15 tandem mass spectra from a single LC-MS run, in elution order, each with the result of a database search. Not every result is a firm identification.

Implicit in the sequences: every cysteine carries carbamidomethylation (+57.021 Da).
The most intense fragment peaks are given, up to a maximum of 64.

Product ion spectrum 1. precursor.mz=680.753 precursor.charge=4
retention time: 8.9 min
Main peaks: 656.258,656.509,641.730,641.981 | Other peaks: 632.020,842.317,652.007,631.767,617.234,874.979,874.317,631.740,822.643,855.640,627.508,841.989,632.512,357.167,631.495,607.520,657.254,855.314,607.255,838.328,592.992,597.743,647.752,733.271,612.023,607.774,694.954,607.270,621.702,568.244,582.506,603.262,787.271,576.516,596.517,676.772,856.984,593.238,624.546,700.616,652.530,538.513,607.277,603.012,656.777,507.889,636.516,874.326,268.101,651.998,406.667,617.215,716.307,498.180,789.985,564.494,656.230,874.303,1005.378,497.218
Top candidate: not identified

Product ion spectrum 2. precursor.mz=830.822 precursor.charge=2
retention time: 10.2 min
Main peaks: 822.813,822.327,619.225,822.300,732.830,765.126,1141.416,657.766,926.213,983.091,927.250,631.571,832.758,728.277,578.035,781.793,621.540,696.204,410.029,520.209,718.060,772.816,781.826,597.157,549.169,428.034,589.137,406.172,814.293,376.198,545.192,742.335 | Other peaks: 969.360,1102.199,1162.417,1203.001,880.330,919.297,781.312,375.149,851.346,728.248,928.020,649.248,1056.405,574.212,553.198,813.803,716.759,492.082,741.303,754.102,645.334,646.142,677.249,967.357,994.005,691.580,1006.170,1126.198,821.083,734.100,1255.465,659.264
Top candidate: QGGYGGSSSSSSY[Phospho]GSGR - 40%
Annotation: y5+ 619.225, parent-NH3++ 822.300, y11+ 1141.416, b6+ 520.209, parent-H3PO4++ 781.826, b4+ 406.172, y4+ 376.198, y8+ 880.330, b9+ 781.312, b8-NH3+ 677.249, y9+ 967.357, y13+ 1255.465

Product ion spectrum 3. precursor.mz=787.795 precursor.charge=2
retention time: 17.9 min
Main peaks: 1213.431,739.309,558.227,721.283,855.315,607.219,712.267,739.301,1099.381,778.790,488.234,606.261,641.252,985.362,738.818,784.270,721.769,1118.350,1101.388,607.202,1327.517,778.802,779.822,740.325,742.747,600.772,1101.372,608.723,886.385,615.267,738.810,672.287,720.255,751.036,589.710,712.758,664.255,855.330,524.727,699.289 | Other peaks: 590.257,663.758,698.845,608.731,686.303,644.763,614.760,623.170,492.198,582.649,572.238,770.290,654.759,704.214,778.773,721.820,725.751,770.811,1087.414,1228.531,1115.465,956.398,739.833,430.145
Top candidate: KETES[Phospho]EAEDNLDD - 95%
Chemical formula: C58H92N15O34P | Calculated mass: 1573.5669 Da | Intensity explained: 44% | From protein: Serine/arginine repetitive matrix protein 1 (SRRM1, Q8IYB3) | Peptide ends: one end was not made by the enzyme
Annotation: b10+ 1213.431, b10-H3PO4++ 558.227, b12++ 721.283, b7+ 855.315, b10++ 607.219, b12-H2O++ 712.267, b9+ 1099.381, parent-H2O++ 778.790, b4+ 488.234, b6+ 784.270, b8-H3PO4+ 886.385, b11-H3PO4++ M+1 615.267, parent-H3PO4++ 738.810, b12-H3PO4++ 672.287, y6+ 720.255, b12-NH3++ 712.758, b11++ M+1 664.255, b11++ 663.758, b6-H3PO4+ 686.303, b11-H3PO4++ 614.760, b11-H2O++ 654.759, b11-H3PO4+ 1228.531, b10-H3PO4+ 1115.465

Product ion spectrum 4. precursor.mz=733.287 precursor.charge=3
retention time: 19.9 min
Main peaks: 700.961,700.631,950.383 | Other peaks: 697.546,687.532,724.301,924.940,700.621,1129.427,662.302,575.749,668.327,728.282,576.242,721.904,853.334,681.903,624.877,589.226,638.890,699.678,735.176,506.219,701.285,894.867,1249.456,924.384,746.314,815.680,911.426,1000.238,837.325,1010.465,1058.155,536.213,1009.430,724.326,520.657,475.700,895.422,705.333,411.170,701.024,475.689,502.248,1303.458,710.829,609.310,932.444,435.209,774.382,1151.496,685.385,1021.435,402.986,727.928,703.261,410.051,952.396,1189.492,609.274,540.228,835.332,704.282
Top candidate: RKNS[Phospho]TDLDS[Phospho]APEDPTS[Phospho]PK - 35% or RKNST[Phospho]DLDS[Phospho]APEDPTS[Phospho]PK - 15%
Annotation, taking the likeliest candidate: parent-H3PO4+++ M+1 700.961, parent-H3PO4+++ 700.631, y8+ 950.383, y6+ 724.301, b10-H3PO4++ 575.749, y7+ 853.334, b9++ 589.226, b13-H3PO4++ 746.314, y8++ 475.700, b7+ 895.422, y3+ 411.170, y11+ 1303.458, y9+ 1021.435, y5+ 609.274, b9-H3PO4++ 540.228, y7-H2O+ 835.332

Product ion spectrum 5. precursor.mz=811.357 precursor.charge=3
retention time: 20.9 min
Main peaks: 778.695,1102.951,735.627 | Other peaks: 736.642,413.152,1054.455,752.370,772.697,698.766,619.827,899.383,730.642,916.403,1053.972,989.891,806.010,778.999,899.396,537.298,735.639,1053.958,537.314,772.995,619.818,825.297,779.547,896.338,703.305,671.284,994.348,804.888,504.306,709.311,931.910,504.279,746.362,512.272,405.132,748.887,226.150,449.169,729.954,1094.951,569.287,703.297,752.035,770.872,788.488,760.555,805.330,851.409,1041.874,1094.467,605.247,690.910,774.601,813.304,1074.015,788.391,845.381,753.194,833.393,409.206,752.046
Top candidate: VKPET[Phospho]PPRQS[Phospho]HSGSIS[Phospho]PYPK - 30% or VKPET[Phospho]PPRQSHS[Phospho]GSIS[Phospho]PYPK - 25% or VKPET[Phospho]PPRQS[Phospho]HSGSISPY[Phospho]PK - 10% or VKPET[Phospho]PPRQSHSGS[Phospho]IS[Phospho]PYPK - 5%
Annotation, taking the likeliest candidate: parent-H3PO4+++ 778.695, y18++ 1102.951, y18-H3PO4++ M+1 1054.455, y16++ 989.891, y15++ 899.396, b5-H3PO4+ 537.298, y18+++ 735.639, y18-H3PO4++ 1053.958, y5+ 671.284, b11++ 709.311, y4+ 504.279, b18++ 1094.951

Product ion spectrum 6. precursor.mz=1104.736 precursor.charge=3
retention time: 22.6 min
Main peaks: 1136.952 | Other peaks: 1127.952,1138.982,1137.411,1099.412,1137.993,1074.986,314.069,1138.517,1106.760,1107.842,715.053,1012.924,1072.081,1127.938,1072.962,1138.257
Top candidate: HVTLPS[Phospho]S[Phospho]PRSNT[Phospho]PMGDKDDDDDDDADEK - 10% or HVTLPSS[Phospho]PRS[Phospho]NT[Phospho]PMGDKDDDDDDDADEK - 10% or HVT[Phospho]LPSS[Phospho]PRSNT[Phospho]PMGDKDDDDDDDADEK - 5% or HVTLPS[Phospho]S[Phospho]PRS[Phospho]NTPMGDKDDDDDDDADEK - 5%
Annotation, taking the likeliest candidate: parent-H3PO4+++ 1072.081

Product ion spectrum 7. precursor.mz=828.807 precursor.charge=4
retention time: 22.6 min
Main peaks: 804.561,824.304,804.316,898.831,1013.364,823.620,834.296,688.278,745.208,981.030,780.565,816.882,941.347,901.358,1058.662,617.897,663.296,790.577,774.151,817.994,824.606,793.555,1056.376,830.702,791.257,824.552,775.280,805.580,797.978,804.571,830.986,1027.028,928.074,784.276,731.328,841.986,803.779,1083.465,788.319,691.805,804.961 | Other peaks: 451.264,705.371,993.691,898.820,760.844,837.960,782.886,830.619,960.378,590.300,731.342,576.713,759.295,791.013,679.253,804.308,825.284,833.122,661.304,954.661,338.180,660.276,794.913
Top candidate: not identified

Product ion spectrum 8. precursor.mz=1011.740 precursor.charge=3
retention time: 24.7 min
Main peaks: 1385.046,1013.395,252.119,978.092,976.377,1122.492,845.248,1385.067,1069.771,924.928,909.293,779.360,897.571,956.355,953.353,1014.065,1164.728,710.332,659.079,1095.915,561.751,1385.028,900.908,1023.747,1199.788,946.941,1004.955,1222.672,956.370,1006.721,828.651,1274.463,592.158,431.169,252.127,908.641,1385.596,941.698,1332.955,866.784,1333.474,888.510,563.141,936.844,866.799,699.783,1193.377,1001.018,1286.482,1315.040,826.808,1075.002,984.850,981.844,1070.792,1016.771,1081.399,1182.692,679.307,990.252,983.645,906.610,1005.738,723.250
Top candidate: SGNFGGSRNMGGPY[Phospho]GGGN[Deamidated]YGPGGSGGSGGYGGR - 20% or SGN[Deamidated]FGGSRNMGGPY[Phospho]GGGNYGPGGSGGSGGYGGR - 20% or SGNFGGSRN[Deamidated]MGGPY[Phospho]GGGNYGPGGSGGSGGYGGR - 10%
Annotation, taking the likeliest candidate: y23++ 1013.395, y22-NH3++ 976.377, b12+ 1122.492, b19++ 956.355, y8+ 710.332, b12++ 561.751, y21++ 956.370, b23-H2O++ 1081.399, parent-H2O+++ 1005.738

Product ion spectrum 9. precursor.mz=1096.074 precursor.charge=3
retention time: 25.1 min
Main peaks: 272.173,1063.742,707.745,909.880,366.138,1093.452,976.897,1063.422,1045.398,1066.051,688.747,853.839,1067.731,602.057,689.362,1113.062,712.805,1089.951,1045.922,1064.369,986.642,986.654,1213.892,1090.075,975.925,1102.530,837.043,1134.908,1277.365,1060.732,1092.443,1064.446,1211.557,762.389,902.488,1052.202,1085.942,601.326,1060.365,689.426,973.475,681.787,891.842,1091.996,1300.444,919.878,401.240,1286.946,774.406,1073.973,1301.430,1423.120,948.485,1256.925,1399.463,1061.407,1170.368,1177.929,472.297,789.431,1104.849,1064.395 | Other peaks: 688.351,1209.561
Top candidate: unknown

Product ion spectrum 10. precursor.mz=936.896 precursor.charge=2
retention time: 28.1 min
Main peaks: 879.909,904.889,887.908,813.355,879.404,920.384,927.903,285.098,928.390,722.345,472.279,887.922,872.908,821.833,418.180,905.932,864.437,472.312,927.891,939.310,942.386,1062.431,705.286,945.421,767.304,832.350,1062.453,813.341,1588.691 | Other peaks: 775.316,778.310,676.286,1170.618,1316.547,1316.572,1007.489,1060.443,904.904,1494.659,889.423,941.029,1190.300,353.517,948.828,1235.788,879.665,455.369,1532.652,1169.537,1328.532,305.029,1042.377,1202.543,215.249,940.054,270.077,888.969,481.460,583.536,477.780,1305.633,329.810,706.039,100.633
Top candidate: M[Oxidation]HGGTGFAGIDSSS[Phospho]PEVK - 45% or M[Oxidation]HGGTGFAGIDS[Phospho]SSPEVK - 15% or M[Oxidation]HGGTGFAGIDSS[Phospho]SPEVK - 5%
Annotation, taking the likeliest candidate: parent-CH4SO++ 904.889, parent-H3PO4++ 887.908, b2+ 285.098, parent-NH3++ 928.390, y4+ 472.279, parent-H2O++ 927.891, b10+ 945.421, b9+ 832.350, y7+ 813.341, y16+ 1588.691, b8+ 775.316, y12+ 1316.572, b11+ 1060.443

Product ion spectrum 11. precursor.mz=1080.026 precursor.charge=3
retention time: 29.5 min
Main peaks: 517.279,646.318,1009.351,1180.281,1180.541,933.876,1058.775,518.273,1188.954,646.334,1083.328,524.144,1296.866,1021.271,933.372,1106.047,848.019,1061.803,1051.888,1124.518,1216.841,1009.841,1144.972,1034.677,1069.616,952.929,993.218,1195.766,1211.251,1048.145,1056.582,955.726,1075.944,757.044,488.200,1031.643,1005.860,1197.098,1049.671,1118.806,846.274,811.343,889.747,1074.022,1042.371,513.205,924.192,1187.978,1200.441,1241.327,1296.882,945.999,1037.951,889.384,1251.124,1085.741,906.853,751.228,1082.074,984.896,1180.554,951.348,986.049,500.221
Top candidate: DDDS[Phospho]EEDEEDDEDEDEDEDEIEPAAMK - 60%
Annotation: y5+ 517.279, y6+ 646.318, parent-H2O+++ 1074.022

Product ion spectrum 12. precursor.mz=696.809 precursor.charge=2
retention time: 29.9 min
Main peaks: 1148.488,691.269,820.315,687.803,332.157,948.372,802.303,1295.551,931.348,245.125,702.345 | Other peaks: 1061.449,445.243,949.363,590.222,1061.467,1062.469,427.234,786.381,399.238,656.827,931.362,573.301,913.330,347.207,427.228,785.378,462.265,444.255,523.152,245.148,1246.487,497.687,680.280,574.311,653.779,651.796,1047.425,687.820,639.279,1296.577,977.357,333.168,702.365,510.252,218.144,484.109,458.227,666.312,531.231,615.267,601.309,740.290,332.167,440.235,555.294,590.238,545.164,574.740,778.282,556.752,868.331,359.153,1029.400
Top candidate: PFSLQETY[Phospho]EAK - 99%
Chemical formula: C60H90N13O23P | Calculated mass: 1391.6010 Da | Intensity explained: 68%
Annotation: y9+ 1148.488, y5+ 691.269, y6+ 820.315, parent-H2O++ 687.803, b3+ 332.157, y7+ 948.372, y6-H2O+ 802.303, y10+ 1295.551, y7-NH3+ 931.348, b2+ 245.125, b6+ 702.345, y8+ 1061.449, b4+ 445.243, y4+ 590.222, b4-H2O+ 427.234, b7-NH3+ 786.381, b5+ 573.301, b7-H2O+ 785.378, b10+ 1246.487, y10-H2O++ 639.279, internal-SLQE 458.227, y8++ 531.231, b5-H2O+ 555.294, internal-TY[Phospho]EA 545.164, y9++ 574.740, internal-QET 359.153, b8-NH3+ 1029.400

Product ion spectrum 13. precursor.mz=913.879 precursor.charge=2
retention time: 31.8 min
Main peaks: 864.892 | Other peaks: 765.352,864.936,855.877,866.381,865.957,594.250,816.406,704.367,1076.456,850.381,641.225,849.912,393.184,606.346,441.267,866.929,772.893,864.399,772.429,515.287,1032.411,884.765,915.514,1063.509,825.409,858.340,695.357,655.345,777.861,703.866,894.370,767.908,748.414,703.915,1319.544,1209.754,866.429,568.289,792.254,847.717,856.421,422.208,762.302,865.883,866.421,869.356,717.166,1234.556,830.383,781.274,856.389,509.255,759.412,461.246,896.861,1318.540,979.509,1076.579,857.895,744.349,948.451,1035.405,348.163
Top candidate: S[Phospho]SS[Phospho]PVTELASRS[Phospho]PIR - 20% or S[Phospho]S[Phospho]SPVTELASRS[Phospho]PIR - 10% or SS[Phospho]S[Phospho]PVTELASRS[Phospho]PIR - 10%
Annotation, taking the likeliest candidate: parent-H3PO4++ 864.892, y8-H3PO4++ 441.267, y13-H2O++ 777.861, y7+ 866.421, y14++ 830.383, y8+ 979.509

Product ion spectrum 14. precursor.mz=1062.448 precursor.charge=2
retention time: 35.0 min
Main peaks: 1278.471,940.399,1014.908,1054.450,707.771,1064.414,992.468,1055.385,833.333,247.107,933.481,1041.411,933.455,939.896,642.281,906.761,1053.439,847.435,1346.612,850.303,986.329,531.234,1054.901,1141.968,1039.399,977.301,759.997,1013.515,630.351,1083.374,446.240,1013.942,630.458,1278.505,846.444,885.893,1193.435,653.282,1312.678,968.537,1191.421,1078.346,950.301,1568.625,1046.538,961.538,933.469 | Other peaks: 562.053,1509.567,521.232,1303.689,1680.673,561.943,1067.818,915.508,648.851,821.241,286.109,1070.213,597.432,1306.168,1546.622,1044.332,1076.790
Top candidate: M[Oxidation]VSDEY[Phospho]EQLSSEALEAAR - 50%
Annotation: b10+ 1278.471, b2+ 247.107, parent-H2O++ 1053.439, y6+ 630.351, y4+ 446.240, y8+ 846.444, b9+ 1191.421, b8+ 1078.346, b7+ 950.301, y10+ 1046.538, y9+ 933.469, b6+ 821.241

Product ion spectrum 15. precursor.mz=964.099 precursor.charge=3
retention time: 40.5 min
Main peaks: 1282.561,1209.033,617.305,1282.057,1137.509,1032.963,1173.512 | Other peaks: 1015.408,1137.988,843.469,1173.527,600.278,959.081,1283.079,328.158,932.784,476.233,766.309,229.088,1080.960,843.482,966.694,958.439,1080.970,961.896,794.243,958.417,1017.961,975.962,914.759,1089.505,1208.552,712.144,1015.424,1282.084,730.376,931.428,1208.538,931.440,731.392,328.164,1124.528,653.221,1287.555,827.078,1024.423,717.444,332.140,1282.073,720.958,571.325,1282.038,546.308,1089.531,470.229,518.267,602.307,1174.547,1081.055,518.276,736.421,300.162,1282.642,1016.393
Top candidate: unknown

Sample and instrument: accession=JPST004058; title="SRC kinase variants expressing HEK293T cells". The sample was prepared from Homo sapiens. Experimental condition: strain: HEK293T; material: cell lysate; extract: TiO2 phosphopeptide enrichment. The sample was digested using trypsin.